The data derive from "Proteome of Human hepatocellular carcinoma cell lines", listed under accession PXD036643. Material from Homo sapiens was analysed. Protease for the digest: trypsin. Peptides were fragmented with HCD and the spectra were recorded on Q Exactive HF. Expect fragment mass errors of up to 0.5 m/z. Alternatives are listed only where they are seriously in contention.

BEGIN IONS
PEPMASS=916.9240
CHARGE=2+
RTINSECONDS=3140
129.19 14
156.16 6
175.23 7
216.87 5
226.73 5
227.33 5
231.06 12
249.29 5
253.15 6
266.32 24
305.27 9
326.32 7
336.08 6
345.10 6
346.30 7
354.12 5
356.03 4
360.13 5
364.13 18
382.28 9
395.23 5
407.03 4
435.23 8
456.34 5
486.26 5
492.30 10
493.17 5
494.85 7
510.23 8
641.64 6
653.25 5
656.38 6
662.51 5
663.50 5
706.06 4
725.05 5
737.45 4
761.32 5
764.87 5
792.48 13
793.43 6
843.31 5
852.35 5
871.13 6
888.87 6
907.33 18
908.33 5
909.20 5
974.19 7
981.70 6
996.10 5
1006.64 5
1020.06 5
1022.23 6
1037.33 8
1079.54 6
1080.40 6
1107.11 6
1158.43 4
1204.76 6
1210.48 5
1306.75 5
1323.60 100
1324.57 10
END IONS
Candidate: EDHKPFGDDEVELFR
Confidence: confident, 99%
Could also be: nothing close
PTMs: none; Elemental formula: C81H117N21O28; Share of listed intensity explained: 44%; Bonds covered: 8 of 14; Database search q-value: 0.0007; Protein match: Tetratricopeptide repeat protein 39A (TTC39A, Q5SRH9); Protein positions: 404-418; Protein's organism: Homo sapiens; Neutral mass: 1831.833 Da; Residues whose order the peaks leave open: E1-H3, P5-F6, G7-D8, V11-E12, L13-F14
Explained peaks: 175.23 -> y1 | 305.27 -> y2-NH3 | 354.12 -> a3 | 364.13 -> b3-H2O | 382.28 -> b3 | 435.23 -> y3 | 492.30 -> b4-H2O | 510.23 -> b4 | 662.51 -> y11++ | 663.50 -> y5 | 737.45 -> b6-NH3 | 792.48 -> y6 | 907.33 -> y7 | 1079.54 -> y9 | 1323.60 -> y11 | 1324.57 -> y11 isotope